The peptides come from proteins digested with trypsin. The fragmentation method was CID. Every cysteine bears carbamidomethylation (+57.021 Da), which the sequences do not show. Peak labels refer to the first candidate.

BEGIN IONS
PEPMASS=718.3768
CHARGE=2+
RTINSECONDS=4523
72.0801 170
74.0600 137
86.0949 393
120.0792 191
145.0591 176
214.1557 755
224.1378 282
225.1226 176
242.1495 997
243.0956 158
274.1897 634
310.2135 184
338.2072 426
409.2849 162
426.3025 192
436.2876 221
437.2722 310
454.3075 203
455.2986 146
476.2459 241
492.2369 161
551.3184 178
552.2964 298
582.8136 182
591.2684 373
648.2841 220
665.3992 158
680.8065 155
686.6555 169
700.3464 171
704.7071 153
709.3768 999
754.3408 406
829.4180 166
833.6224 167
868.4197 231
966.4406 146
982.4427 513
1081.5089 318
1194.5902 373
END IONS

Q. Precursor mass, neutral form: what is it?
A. First m/z − 1.00728, then × 2: 1434.739 Da.

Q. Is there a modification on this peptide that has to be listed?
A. No, nothing to report.

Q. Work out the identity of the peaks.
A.
274.19  y2 +VR
476.25  y4 +SD
591.27  y5 +D
754.34  y6 +Y
982.44  y8 +DL
1081.51  y9 +V
1194.59  y10 +L
242.15  b2 +QL
454.31  b4 +LV
224.14  b2-H2O
225.12  b2-NH3
338.21  b3-NH3
436.29  b4-H2O
437.27  b4-NH3
551.32  b5-H2O
552.30  b5-NH3
665.40  b6-NH3
214.16  a2
709.38  parent-H2O++
72.08  immonium V
86.09  immonium L/I

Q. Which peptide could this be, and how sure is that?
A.
#1 QLLVDLYDSDVR 99%

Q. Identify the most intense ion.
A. For m/z 709.3768, the assignment is parent-H2O++: the whole peptide after loss of water.